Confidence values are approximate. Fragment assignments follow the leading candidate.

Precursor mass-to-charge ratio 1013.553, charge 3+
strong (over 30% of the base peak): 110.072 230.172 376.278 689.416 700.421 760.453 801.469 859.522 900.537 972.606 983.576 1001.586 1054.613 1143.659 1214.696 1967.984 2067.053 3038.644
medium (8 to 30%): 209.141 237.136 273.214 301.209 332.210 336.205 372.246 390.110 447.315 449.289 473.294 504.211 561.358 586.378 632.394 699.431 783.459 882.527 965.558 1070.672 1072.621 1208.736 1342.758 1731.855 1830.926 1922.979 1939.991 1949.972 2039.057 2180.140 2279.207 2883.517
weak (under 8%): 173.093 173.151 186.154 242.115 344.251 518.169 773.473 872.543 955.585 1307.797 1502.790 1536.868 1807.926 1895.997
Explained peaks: imm H 110.072; internal AT 173.093; internal VH-CO 209.141; tag ion 230.172; internal VH 237.136; a1 273.214; b1 301.209; internal VHV 336.205; a2 344.251; b2 372.246; y1 376.278; internal C(+57.02)GGD 390.110; y2 447.315; internal VHVL 449.289; b3 473.294; y3 561.358; b4 586.378; y4 632.394; y5 689.416; b5 700.421; y6 760.453; a6 773.473; b6-H2O 783.459; b6 801.469; y7 859.522; a7 872.543; b7-H2O 882.527; b7 900.537; y8-NH3 955.585; y8 972.606; b8-H2O 983.576; b8 1001.586; b9-H2O 1054.613; b9 1072.621; b10 1143.659; y10 1208.736; b11 1214.696; y11 1307.797; b12 1342.758; b13 1502.790; y14 1536.868; b16 1731.855; y16-NH3 1807.926; b17 1830.926; y17 1895.997; a18 1939.991; b18-H2O 1949.972; b18 1967.984; a19 2039.057; b19 2067.053; b20 2180.140; b21 2279.207; prec 3038.644
Likeliest peptide: (+229.16)-AATLNTVTAAAQC(+57.02)GGDVHVLVAGANAK(+229.16) (0.99)
Modifications: a TMT 6/10/11-plex tag on the N-terminus, carbamidomethylation on C13 and a TMT 6/10/11-plex tag on K27 | Chemical formula: C124[13C]8H222N36[15N]2O41S | Calculated mass: 3037.6384 Da | Bonds covered: 24 of 26 | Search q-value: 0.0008 | From protein: Electron transfer flavoprotein subunit alpha (fixB, Q0KDF9) | Order taken from the database: G14-D16

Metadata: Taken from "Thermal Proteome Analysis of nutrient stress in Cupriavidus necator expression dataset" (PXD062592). Organism: Cupriavidus necator H16. Digestion: trypsin. The instrument used was Q Exactive. Processing: isotope clusters collapsed and converted to charge 1; other peaks left as measured.